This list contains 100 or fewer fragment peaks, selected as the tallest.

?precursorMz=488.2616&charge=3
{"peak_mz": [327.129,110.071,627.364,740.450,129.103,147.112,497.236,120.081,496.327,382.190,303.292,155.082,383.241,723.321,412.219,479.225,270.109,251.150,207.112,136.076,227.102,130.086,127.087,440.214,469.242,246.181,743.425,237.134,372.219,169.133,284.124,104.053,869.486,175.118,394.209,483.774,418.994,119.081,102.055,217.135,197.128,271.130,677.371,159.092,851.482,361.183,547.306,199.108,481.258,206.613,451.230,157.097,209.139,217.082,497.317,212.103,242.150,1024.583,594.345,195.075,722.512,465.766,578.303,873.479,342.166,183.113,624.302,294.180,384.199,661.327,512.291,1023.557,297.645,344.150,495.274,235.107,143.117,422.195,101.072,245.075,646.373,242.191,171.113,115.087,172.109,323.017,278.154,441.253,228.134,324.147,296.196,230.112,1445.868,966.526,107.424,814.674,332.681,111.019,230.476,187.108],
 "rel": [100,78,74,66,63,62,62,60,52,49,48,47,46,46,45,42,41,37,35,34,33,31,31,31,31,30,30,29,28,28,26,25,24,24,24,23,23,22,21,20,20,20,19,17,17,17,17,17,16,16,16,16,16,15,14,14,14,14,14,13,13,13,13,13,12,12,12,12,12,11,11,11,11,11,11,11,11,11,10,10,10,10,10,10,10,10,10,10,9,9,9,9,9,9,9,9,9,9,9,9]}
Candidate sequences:
1) PGDGIGPELMLHVK (99%)
Elemental formula: C65H107N17O19S | Theoretical neutral mass: 1461.7650 Da | Error: -1.4 ppm | Matched intensity: 58% | Bonds covered: 12 of 13 | Source protein: Isocitrate dehydrogenase [NAD] subunit gamma, mitochondrial (IDH3G, P51553) | Protein positions: 61-74 | Species: Homo sapiens | Peptide ends: one end was not made by the enzyme
What each peak is:
- 147.112: y1 +K
- 246.181: y2 +V
- 383.241: y3 +H
- 496.327: y4 +L
- 627.364: y5 +M
- 740.450: y6 +L
- 869.486: y7 +E
- 483.774: y8(2+) +P
- 1023.557: y9 +G
- 512.291: y9(2+)
- 155.082: b2 +PG
- 270.109: b3 +D
- 327.129: b4 +G
- 440.214: b5 +I
- 497.236: b6 +G
- 723.321: b8 +PE
- 129.103: y1-H2O
- 130.086: y1-NH3
- 851.482: y7-H2O
- 479.225: b6-H2O
- 127.087: a2
- 412.219: a5
- 469.242: a6
- 143.117: internal GI-CO
- 171.113: internal GI
- 199.108: internal PE-CO
- 209.139: internal HV-CO
- 227.102: internal PE
- 228.134: internal GIG
- 237.134: internal HV
- 251.150: internal LH
- 284.124: internal GPE
- 382.190: internal MLH
- 481.258: internal MLHV
- 495.274: internal LMLH
- 102.055: Imm-E
- 104.053: Imm-M
- 110.071: Imm-H

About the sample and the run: The sample analysed here came from Homo sapiens. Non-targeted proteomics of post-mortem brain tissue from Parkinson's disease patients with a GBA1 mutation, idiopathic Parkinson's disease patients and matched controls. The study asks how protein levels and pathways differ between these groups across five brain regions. Digest: trypsin. Precursors were fragmented using HCD; instrument: Q Exactive HF.